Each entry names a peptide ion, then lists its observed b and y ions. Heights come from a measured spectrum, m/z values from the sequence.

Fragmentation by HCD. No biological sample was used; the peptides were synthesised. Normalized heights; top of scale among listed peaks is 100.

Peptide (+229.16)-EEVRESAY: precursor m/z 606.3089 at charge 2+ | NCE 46
	182.081 Th, 33 y1
	253.118 Th, 8 y2
	359.213 Th, 29 b1
	372.216 Th, 14 b4^2
	436.737 Th, 3 b5^2
	480.253 Th, 4 b6^2
	488.255 Th, 100 b2
	515.772 Th, 3 b7^2
	587.324 Th, 43 b3
	625.294 Th, 6 y5
	724.362 Th, 36 y6
	853.405 Th, 13 y7

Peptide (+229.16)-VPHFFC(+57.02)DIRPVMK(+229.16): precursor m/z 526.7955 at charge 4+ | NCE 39
	282.179 Th, 68 b3^2
	329.239 Th, 93 b1
	352.222 Th, 4 y4^2
	355.713 Th, 18 b4^2
	376.276 Th, 10 y1
	426.291 Th, 34 b2
	429.247 Th, 5 b5^2
	430.273 Th, 4 y5^2
	467.915 Th, 1 b9^3
	486.815 Th, 100 y6^2
	507.316 Th, 14 y2
	509.263 Th, 2 b6^2
	544.328 Th, 11 y7^2
	560.297 Th, 1 y11^3
	563.350 Th, 53 b3
	566.776 Th, 14 b7^2
	606.385 Th, 3 y3
	623.318 Th, 1 b8^2
	624.344 Th, 41 y8^2
	697.878 Th, 58 y9^2
	703.437 Th, 30 y4
	710.419 Th, 3 b4
	771.412 Th, 30 y10^2
	839.942 Th, 2 y11^2

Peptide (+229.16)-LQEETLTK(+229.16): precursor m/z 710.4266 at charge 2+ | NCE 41
	343.254 Th, 100 b1
	376.276 Th, 71 y1
	471.313 Th, 65 b2
	477.323 Th, 70 y2
	590.407 Th, 34 y3
	600.355 Th, 53 b3
	691.455 Th, 37 y4
	729.398 Th, 65 b4
	820.498 Th, 20 y5
	830.446 Th, 53 b5
	943.530 Th, 19 b6
	949.540 Th, 17 y6
	1044.578 Th, 10 b7
	1077.599 Th, 14 y7

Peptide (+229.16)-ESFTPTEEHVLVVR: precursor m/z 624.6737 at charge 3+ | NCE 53
	175.119 Th, 54 y1
	274.187 Th, 11 y2
	359.213 Th, 71 b1
	361.737 Th, 1 y6^2
	373.256 Th, 10 y3
	446.245 Th, 100 b2
	486.340 Th, 24 y4
	585.408 Th, 19 y5
	593.313 Th, 47 b3
	694.361 Th, 26 b4
	722.467 Th, 6 y6
	851.510 Th, 2 y7
	892.461 Th, 1 b6
	1021.504 Th, 2 b7

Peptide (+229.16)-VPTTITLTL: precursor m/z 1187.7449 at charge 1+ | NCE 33
	233.150 Th, 3 y2
	329.239 Th, 100 b1
	426.291 Th, 4 b2
	527.339 Th, 13 b3
	628.387 Th, 36 b4
	741.471 Th, 35 b5
	842.518 Th, 37 b6
	859.513 Th, 10 y8
	955.603 Th, 23 b7
	1056.650 Th, 15 b8

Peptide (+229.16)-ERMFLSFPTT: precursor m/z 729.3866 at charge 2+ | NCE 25
	120.066 Th, 2 y1
	221.113 Th, 7 y2
	318.166 Th, 100 y3
	359.213 Th, 3 b1
	453.757 Th, 7 b5^2
	465.234 Th, 13 y4
	497.273 Th, 9 b6^2
	515.314 Th, 2 b2
	552.266 Th, 2 y5
	570.807 Th, 55 b7^2
	619.334 Th, 36 b8^2
	646.354 Th, 2 b3
	669.858 Th, 78 b9^2
	793.423 Th, 2 b4
	906.507 Th, 6 b5
	993.539 Th, 8 b6
	1140.607 Th, 47 b7

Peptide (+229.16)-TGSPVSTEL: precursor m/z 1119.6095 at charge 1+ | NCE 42
	132.102 Th, 1 y1
	261.145 Th, 1 y2
	331.218 Th, 45 b1
	388.239 Th, 61 b2
	475.271 Th, 100 b3
	572.324 Th, 7 b4
	671.393 Th, 17 b5
	758.425 Th, 10 b6
	859.472 Th, 1 b7
	988.515 Th, 2 b8

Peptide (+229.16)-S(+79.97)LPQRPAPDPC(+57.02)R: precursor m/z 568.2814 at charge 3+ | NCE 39
	175.119 Th, 24 y1
	322.645 Th, 1 y5^2
	335.150 Th, 1 y2
	397.169 Th, 6 b1
	432.202 Th, 100 y3
	446.236 Th, 3 b5^2
	510.253 Th, 2 b2
	530.281 Th, 3 b7^2
	636.321 Th, 7 b9^2
	644.282 Th, 4 y5
	735.364 Th, 2 b4
	812.372 Th, 6 y7

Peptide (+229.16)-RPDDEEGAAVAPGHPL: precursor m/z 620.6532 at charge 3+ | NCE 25
	229.155 Th, 100 y2
	260.648 Th, 1 y5^2
	299.679 Th, 9 b3^2
	357.193 Th, 15 b4^2
	366.214 Th, 3 y3
	421.714 Th, 4 b5^2
	486.235 Th, 8 b6^2
	514.746 Th, 2 b7^2
	520.288 Th, 18 y5
	550.265 Th, 8 b8^2
	585.783 Th, 19 b9^2
	591.325 Th, 9 y6
	598.351 Th, 2 b3
	635.317 Th, 30 b10^2
	670.836 Th, 58 b11^2
	690.393 Th, 3 y7
	713.378 Th, 1 b4
	747.873 Th, 28 b13^2
	761.430 Th, 2 y8
	816.402 Th, 65 b14^2
	889.489 Th, 2 y10
	1147.574 Th, 1 y12
	1170.559 Th, 1 b9
	1262.601 Th, 2 y13
	1269.627 Th, 2 b10
	1340.664 Th, 3 b11
	1494.739 Th, 2 b13

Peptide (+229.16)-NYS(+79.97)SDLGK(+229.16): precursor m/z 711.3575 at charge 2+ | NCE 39
	344.213 Th, 100 b1
	376.276 Th, 30 y1
	433.297 Th, 59 y2
	507.276 Th, 30 b2
	546.381 Th, 90 y3
	661.408 Th, 13 y4
	748.440 Th, 21 y5
	876.334 Th, 1 b5

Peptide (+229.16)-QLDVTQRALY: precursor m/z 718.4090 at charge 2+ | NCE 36
	182.081 Th, 6 y1
	295.165 Th, 5 y2
	358.229 Th, 43 b1
	471.313 Th, 14 b2
	522.303 Th, 10 y4
	535.811 Th, 41 b7^2
	571.330 Th, 18 b8^2
	586.340 Th, 100 b3
	627.872 Th, 17 b9^2
	650.362 Th, 9 y5
	685.408 Th, 51 b4
	751.410 Th, 14 y6
	786.456 Th, 32 b5
	850.478 Th, 86 y7
	914.514 Th, 18 b6
	965.505 Th, 27 y8
	1070.616 Th, 2 b7
	1078.589 Th, 38 y9

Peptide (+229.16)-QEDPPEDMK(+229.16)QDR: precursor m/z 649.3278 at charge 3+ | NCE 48
	175.119 Th, 70 y1
	290.146 Th, 6 y2
	358.229 Th, 41 b1
	388.235 Th, 1 y4^2
	418.204 Th, 5 y3
	453.755 Th, 21 y5^2
	487.271 Th, 37 b2
	511.269 Th, 4 y6^2
	602.298 Th, 100 b3
	624.316 Th, 15 y8^2
	672.843 Th, 9 y9^2
	699.351 Th, 5 b4
	775.462 Th, 1 y4
	906.503 Th, 8 y5
	1021.530 Th, 2 y6
	1150.572 Th, 2 y7
	1247.625 Th, 5 y8
	1344.678 Th, 2 y9

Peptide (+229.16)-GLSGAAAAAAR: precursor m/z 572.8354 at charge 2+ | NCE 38
	175.119 Th, 100 y1
	246.156 Th, 6 y2
	287.192 Th, 34 b1
	317.193 Th, 4 y3
	388.230 Th, 6 y4
	400.276 Th, 22 b2
	459.267 Th, 4 y5
	487.308 Th, 14 b3
	530.305 Th, 7 y6
	544.329 Th, 11 b4
	601.342 Th, 7 y7
	615.366 Th, 31 b5
	658.363 Th, 20 y8
	686.403 Th, 44 b6
	745.395 Th, 34 y9
	757.441 Th, 45 b7
	828.478 Th, 42 b8
	858.479 Th, 10 y10
	899.515 Th, 31 b9
	970.552 Th, 20 b10

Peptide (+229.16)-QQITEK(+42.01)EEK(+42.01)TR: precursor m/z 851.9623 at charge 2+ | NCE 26
	175.119 Th, 63 y1
	276.167 Th, 10 y2
	358.229 Th, 100 b1
	446.272 Th, 33 y3
	486.287 Th, 74 b2
	575.315 Th, 31 y4
	599.371 Th, 44 b3
	700.419 Th, 16 b4
	704.357 Th, 12 y5
	829.462 Th, 37 b5
	874.463 Th, 28 y6
	999.567 Th, 14 b6
	1104.553 Th, 25 y8
	1128.610 Th, 13 b7
	1217.637 Th, 7 y9
	1345.696 Th, 11 y10